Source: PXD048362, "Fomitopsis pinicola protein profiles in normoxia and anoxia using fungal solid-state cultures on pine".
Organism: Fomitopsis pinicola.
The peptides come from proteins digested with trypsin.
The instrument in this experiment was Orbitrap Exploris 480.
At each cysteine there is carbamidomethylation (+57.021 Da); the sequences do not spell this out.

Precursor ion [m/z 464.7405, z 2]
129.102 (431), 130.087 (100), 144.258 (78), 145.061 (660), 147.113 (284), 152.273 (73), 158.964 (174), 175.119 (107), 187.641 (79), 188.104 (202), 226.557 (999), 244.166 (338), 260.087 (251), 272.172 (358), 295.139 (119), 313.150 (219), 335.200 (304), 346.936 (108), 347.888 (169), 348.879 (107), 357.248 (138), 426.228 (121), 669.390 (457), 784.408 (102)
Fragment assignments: 147.113 (y1), 244.166 (y2), 357.248 (y3), 669.390 (y6), 335.200 (y6²⁺), 784.408 (y7), 145.061 (b2), 260.087 (b3), 129.102 (y1-H2O), 130.087 (y1-NH3), 295.139 (internal PSQ-H2O), 313.150 (internal PSQ)
ID: SGDPSQLPK
Chance of being right: 0.99
Calculated mass: 927.4662 Da
Matched intensity: 57%
Cleavages seen: 5 of 8
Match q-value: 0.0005